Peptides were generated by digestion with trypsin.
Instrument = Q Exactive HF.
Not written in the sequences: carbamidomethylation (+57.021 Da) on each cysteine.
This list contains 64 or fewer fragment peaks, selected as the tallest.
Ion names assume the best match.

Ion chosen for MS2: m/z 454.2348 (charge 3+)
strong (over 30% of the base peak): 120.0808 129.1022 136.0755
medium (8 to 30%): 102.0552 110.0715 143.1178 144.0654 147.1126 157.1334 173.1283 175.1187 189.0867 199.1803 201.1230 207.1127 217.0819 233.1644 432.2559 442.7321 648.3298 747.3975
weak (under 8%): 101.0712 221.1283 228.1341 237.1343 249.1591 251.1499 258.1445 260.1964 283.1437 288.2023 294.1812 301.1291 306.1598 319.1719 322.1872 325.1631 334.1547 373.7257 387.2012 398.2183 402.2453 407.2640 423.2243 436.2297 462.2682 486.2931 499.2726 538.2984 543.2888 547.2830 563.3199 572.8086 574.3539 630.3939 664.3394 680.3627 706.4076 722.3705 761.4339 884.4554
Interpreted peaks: 120.0808 F immonium, 110.0715 H immonium, 189.0867 a2, 175.1187 y1, 648.3298 y6, 442.7321 y8++, 747.3975 y7, 217.0819 b2, 432.2559 y4, 319.1719 y3, 547.2830 y5, 398.2183 FIH internal, 258.1445 LSG internal, 499.2726 y9++, 884.4554 y8, 572.8086 y10++
Possible sequences: {"DTFIHVTDLSGR": "99%"}
Modified residues: none
Formula: C59H93N17O20
Calculated mass: 1359.6783 Da
Neutral mass: 1359.683 Da
Cleavage: one end was not made by the enzyme
Residues whose order the peaks leave open: D1-T2, S10-G11